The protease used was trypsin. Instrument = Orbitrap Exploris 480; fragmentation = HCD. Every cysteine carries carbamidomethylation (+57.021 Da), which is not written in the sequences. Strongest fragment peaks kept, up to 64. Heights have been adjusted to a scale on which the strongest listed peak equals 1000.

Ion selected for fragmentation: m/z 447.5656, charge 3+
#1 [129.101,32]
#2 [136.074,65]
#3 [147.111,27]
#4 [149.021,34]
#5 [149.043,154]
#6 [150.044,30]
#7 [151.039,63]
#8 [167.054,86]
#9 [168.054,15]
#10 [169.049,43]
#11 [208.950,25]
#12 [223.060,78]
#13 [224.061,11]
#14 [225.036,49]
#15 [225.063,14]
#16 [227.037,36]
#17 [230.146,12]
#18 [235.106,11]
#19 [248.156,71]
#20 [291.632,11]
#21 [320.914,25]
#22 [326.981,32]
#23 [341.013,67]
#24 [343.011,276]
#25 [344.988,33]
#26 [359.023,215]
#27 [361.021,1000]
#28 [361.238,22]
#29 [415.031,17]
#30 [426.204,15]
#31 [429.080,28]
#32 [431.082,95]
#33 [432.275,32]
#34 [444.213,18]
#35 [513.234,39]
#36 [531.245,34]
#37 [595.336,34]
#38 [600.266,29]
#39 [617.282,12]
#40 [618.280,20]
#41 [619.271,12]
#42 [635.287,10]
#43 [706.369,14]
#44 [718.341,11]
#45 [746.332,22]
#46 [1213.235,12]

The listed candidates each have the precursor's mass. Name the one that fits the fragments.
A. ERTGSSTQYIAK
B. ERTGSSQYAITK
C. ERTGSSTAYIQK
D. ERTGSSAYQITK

Candidate B. The number of matched b and y ions is 4 for A, 9 for B, 4 for C and 6 for D.

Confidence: confident, 99%
Assigned peaks:
m/z 129.101: y1-H2O
m/z 136.074: Imm-Y
m/z 147.111: y1
m/z 230.146: y2-H2O
m/z 248.156: y2
m/z 361.238: y3
m/z 426.204: b4-H2O
m/z 432.275: y4
m/z 444.213: b4
m/z 513.234: b5-H2O
m/z 531.245: b5
m/z 595.336: y5
m/z 600.266: b6-H2O
m/z 618.280: b6
m/z 706.369: y6-NH3
m/z 718.341: a7
m/z 746.332: b7